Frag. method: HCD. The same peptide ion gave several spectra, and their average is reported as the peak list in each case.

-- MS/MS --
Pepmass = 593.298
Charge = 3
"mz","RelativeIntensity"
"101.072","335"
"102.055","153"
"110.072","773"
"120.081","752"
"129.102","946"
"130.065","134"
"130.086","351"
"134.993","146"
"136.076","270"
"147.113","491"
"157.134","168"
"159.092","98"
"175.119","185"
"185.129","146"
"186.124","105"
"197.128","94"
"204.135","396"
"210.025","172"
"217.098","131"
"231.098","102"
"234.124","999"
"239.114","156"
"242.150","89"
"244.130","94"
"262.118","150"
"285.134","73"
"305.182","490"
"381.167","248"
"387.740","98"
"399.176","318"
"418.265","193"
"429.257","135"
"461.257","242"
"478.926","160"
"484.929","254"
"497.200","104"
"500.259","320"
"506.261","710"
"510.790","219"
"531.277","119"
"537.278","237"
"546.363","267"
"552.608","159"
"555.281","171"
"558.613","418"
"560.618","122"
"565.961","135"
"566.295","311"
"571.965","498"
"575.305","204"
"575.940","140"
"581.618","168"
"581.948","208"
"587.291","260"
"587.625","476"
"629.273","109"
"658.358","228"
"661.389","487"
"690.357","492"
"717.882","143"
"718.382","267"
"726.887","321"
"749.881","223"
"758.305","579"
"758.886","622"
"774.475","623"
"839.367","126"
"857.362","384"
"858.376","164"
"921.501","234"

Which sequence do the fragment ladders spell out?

Precursor m/z = 593.298, charge = 3+, neutral mass = 1776.872 Da.

y fragments, read from the C-terminus, starting with one water and one proton (19.018):
y1 147.113: +128.095 = K
y2 204.135: +57.022 = G
y3 305.182: +101.047 = T
y4 418.265: +113.083 = L/I
y5 546.363: +128.098 = K
y6 661.389: +115.026 = D
y7 774.475: +113.086 = L/I
y8 921.501: +147.026 = M(+15.99)
Spacing between the final y ion and MH+: 856.38 = an unread stretch

b series, read from the N-terminus, beginning at a proton (1.007):
b2 262.118: +261.111 = a gap consistent with F + N
b3 399.176: +137.058 = H
b5 629.273: +230.097 = a gap consistent with E + T, or M + V
b6 758.305: +129.032 = E
b7 857.362: +99.057 = V

Together the steps give (261.111 Da)H(230.097 Da)EVM[Oxidation]LDKLTGK, with each open stretch written as its mass. Mass does not tell L from I, so L stands for either.

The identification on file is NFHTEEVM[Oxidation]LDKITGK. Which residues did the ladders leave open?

261.111 = NF (calculated 261.111)
230.097 = TE (calculated 230.090)
Whole peptide: calculated 1776.872 Da, measured 1776.872.

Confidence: high, 99%
Peak labels:
| m/z | ion |
|---|---|
| 234.124 | a2 |
| 129.102 | y1-H2O |
| 110.072 | imm H |
| 120.081 | imm F |
| 506.261 | y13+++ |
| 774.475 | y7 |
| 758.886 | y13++ |
| 758.305 | b6 |
| 571.965 | p-CH4SO+++ |
| 690.357 | y12++ |
| 147.113 | y1 |
| 305.182 | y3 |
| 661.389 | y6 |
| 587.625 | p-NH3+++ |
| 204.135 | y2 |
| 857.362 | b7 |
| 130.086 | y1-NH3 |
| 726.887 | y13-CH4SO++ |
| 399.176 | b3 |
| 546.363 | y5 |
| 587.291 | p-H2O+++ |
| 381.167 | b3-H2O |
| 461.257 | y8++ |
| 921.501 | y8 |
| 658.358 | y12-CH4SO++ |
| 749.881 | y13-H2O++ |
| 510.790 | y9++ |
| 575.305 | y10++ |
| 418.265 | y4 |
| 555.281 | y14+++ |
| 858.376 | b7 13C |
| 239.114 | internal-HT |
| 102.055 | imm E |
| 262.118 | b2 |
| 429.257 | y8-CH4SO++ |
| 839.367 | b7-H2O |
| 629.273 | b5 |
| 186.124 | y2-H2O |
| 497.200 | internal-HTEE |
| 231.098 | internal-TE |
| 387.740 | y7++ |
| 244.130 | internal-DK |
| 285.134 | internal-FH |